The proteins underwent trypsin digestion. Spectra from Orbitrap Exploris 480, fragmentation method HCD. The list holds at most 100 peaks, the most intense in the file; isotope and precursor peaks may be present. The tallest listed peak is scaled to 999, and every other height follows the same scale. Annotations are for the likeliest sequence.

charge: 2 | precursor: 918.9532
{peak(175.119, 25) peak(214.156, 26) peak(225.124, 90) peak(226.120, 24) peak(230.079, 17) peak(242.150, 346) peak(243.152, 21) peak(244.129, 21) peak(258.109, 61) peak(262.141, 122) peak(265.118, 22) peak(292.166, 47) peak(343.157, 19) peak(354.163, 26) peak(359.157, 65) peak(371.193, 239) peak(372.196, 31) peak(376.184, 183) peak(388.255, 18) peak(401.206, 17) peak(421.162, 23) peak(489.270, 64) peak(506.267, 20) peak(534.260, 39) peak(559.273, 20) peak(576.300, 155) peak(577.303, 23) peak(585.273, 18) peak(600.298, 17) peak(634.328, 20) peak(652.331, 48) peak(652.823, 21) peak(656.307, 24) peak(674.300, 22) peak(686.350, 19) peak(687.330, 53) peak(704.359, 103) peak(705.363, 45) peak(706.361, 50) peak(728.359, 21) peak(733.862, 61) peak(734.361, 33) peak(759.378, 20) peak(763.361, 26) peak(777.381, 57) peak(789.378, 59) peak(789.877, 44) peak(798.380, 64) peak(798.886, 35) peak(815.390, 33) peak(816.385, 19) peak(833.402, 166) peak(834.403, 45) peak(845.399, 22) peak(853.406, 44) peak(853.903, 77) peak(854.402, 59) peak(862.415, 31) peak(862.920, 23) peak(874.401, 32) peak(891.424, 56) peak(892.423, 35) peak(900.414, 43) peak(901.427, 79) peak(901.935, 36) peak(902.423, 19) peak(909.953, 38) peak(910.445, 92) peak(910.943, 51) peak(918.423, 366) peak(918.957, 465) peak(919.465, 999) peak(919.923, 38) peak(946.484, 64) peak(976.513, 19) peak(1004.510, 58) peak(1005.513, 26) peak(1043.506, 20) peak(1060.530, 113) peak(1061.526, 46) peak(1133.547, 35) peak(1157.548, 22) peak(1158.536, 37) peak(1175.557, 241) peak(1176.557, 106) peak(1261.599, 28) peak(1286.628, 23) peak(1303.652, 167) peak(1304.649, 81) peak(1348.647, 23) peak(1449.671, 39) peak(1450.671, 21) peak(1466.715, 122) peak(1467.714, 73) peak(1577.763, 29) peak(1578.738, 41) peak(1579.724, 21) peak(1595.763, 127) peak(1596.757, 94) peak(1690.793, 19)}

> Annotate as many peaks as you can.
214.16 [a2], 225.12 [b2-NH3], 230.08 [int(DN)], 242.15 [b2], 243.15 [b2 13C], 244.13 [y2-H2O], 258.11 [int(QE)], 262.14 [y2], 292.17 [int(YK)], 354.16 [b3-NH3], 359.16 [y3-NH3], 371.19 [b3], 372.20 [b3 13C], 376.18 [y3], 489.27 [y4], 534.26 [b4], 559.27 [y5-NH3], 576.30 [y5], 577.30 [y5 13C], 652.33 [y11++], 686.35 [y6-H2O], 687.33 [y6-NH3], 704.36 [y6], 705.36 [y6 13C], 733.86 [y12++], 734.36 [y12++ 13C], 759.38 [b6-H2O], 777.38 [b6], 789.38 [y13-H2O++], 789.88 [y13-H2O++ 13C], 798.38 [y13++], 798.89 [y13++ 13C], 815.39 [y7-H2O], 833.40 [y7], 834.40 [y7 13C], 853.41 [y14-H2O++], 853.90 [y14-NH3++], 854.40 [y14-NH3++ 13C], 862.42 [y14++], 862.92 [y14++ 13C], 874.40 [b7-NH3], 891.42 [b7], 892.42 [b7 13C], 909.95 [p-H2O++], 910.45 [p-NH3++], 910.94 [p-NH3++ 13C], 918.96 [p++], 919.47 [p++ 13C], 946.48 [y8], 976.51 [a8], 1004.51 [b8], 1005.51 [b8 13C], 1043.51 [y9-NH3], 1060.53 [y9], 1061.53 [y9 13C], 1133.55 [b9], 1157.55 [y10-H2O], 1158.54 [y10-NH3], 1175.56 [y10], 1176.56 [y10 13C], 1261.60 [b10], 1286.63 [y11-NH3], 1303.65 [y11], 1304.65 [y11 13C], 1348.65 [b11], 1466.72 [y12], 1467.71 [y12 13C], 1577.76 [y13-H2O], 1578.74 [y13-NH3], 1595.76 [y13], 1596.76 [y13 13C], 1690.79 [b14]

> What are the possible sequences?
LQEYKDNIEQSLNDK
Certainty: 0.99

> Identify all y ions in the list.
y2, y3, y4, y5, y6, y7, y8, y9, y10, y11, y12, y13 and y14.

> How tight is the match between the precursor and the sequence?
Computed m/z 918.9523, giving +0.9 ppm error.

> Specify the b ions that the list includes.
b2, b3, b4, b6, b7, b8, b9, b10, b11 and b14.